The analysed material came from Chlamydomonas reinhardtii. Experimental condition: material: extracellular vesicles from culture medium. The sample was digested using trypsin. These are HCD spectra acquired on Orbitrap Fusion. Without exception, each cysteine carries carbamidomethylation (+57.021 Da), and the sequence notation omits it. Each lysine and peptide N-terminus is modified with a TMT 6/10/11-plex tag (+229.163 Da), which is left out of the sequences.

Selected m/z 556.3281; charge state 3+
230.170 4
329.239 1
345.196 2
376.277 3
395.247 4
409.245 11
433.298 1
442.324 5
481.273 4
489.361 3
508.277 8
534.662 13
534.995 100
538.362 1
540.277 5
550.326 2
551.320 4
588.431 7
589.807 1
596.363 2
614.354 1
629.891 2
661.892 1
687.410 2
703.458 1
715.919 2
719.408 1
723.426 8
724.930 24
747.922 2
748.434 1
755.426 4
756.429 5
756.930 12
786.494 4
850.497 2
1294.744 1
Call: DKDM[+15.9949]DVLK (0.90)
Calculated monoisotopic mass: 1665.9580 Da; Precursor error: +2.7 ppm; Share of listed intensity explained: 58%; Protein: Uncharacterized protein (CHLRE_09g416350v5, A8J513); Location: 123-130; Protein's organism: Chlamydomonas reinhardtii; Neutral mass: 1665.962 Da
Assigned peaks:
m/z 534.995: prec-CH4SO+++
m/z 409.245: b3++
m/z 588.431: y3
m/z 540.277: b5++
m/z 230.170: whole tag
m/z 786.494: y5-CH4SO
m/z 376.277: y1
m/z 489.361: y2
m/z 550.326: prec-H2O+++
m/z 629.891: y7-CH4SO++
m/z 345.196: b1
m/z 850.497: y5
m/z 703.458: y4
m/z 661.892: y7++
m/z 589.807: b6++